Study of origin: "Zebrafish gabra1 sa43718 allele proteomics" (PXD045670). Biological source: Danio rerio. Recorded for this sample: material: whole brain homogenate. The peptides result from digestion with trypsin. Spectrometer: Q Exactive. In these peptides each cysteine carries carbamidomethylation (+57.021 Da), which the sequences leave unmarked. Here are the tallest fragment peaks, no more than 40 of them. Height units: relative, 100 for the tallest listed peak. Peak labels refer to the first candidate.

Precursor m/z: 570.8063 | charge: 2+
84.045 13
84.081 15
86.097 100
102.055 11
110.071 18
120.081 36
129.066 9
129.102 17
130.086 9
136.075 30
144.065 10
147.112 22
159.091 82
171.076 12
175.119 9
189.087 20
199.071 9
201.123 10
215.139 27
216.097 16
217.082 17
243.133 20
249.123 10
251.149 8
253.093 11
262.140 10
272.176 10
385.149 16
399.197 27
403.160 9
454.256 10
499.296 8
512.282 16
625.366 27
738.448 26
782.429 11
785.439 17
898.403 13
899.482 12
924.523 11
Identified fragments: 147.112 y1+ | 262.140 y2+ | 399.197 y3+ | 512.282 y4+ | 625.366 y5+ | 738.448 y6+ | 924.523 y7+ | 217.082 b2+ | 403.160 b3+ | 129.102 y1-H2O+ | 130.086 y1-NH3+ | 454.256 y7-NH3++ | 199.071 b2-H2O+ | 385.149 b3-H2O+ | 189.087 a2+ | 251.149 IH internal | 253.093 HD internal | 84.081 K-NH3 immonium | 86.097 L/I immonium | 110.071 H immonium | 159.091 W immonium
Top candidate: DTWLIIHDK [99%]
Mods: none | Precursor error: +0.5 ppm | Cleavages seen: 7 of 8 | Source protein: Cytochrome b5 type B (cyb5b, Q6NY41) | Residues: 43-51 | Observed mass: 1139.598 Da